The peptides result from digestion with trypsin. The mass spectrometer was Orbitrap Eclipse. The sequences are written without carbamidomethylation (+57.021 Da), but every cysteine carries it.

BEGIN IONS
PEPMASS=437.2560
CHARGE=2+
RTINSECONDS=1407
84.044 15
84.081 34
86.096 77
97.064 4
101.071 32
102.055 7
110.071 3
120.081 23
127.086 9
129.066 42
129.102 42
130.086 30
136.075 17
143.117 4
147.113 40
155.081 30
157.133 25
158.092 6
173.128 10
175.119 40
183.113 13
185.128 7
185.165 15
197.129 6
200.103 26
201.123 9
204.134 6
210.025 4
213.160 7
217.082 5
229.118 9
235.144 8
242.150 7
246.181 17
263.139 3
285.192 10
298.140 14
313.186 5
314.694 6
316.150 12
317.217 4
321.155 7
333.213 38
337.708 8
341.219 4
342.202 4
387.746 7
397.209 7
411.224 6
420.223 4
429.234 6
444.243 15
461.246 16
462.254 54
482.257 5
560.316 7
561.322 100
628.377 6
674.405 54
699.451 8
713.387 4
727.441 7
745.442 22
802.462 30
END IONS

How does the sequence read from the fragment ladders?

With a charge of 2+, the precursor at m/z 437.2560 amounts to 872.497 Da as a neutral molecule.

Reading the y ions from the C-terminus, with water plus a proton (19.018) as the start:
y1 147.113: +128.095 = K
y2 246.181: +99.068 = V
y3 333.213: +87.032 = S
y4 462.254: +129.041 = perhaps E
y5 561.322: +99.068 = V
y6 674.405: +113.083 = L/I
y7 745.442: +71.037 = A
y8 802.462: +57.020 = G
The last y ion falls 71.04 short of MH+, which corresponds to A

b ions: N-terminus first, starting mass one proton (1.007):
b 129.066: +128.059 = a mass that would fit Q, or A + G
b 200.103: +71.037 = A
b 313.186: +113.083 = L/I

So far the sequence reads AGALV[129.041 Da]SVK, with masses in place of the unread parts. Mass does not tell L from I, so L stands for either.

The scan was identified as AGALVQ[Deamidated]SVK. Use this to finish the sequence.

Q[Deamidated] accounts for the 129.041 gap (calc. 129.043).
Calculated mass 872.497 Da; observed 872.497 Da.

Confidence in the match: confident
Interpreted peaks:
  147.11 y_1
  246.18 y_2
  333.21 y_3
  462.25 y_4
  561.32 y_5
  674.41 y_6
  337.71 y_6(2+)
  745.44 y_7
  802.46 y_8
  129.07 b_2
  200.10 b_3
  313.19 b_4
  129.10 y_1-H2O
  130.09 y_1-NH3
  444.24 y_4-H2O
  727.44 y_7-H2O
  101.07 a_2
  285.19 a_4
  157.13 int(AL-CO)
  185.13 int(AL)
  185.17 int(LV-CO)
  201.12 int(VQ[Deamidated]-CO)
  213.16 int(LV)
  217.08 int(Q[Deamidated]S)
  229.12 int(VQ[Deamidated])
  242.15 int(GAL)
  298.14 int(VQ[Deamidated]S-H2O)
  316.15 int(VQ[Deamidated]S)
  341.22 int(GALV)
  342.20 int(LVQ[Deamidated])
  429.23 int(LVQ[Deamidated]S)
  84.08 immonium K-NH3
  86.10 immonium L/I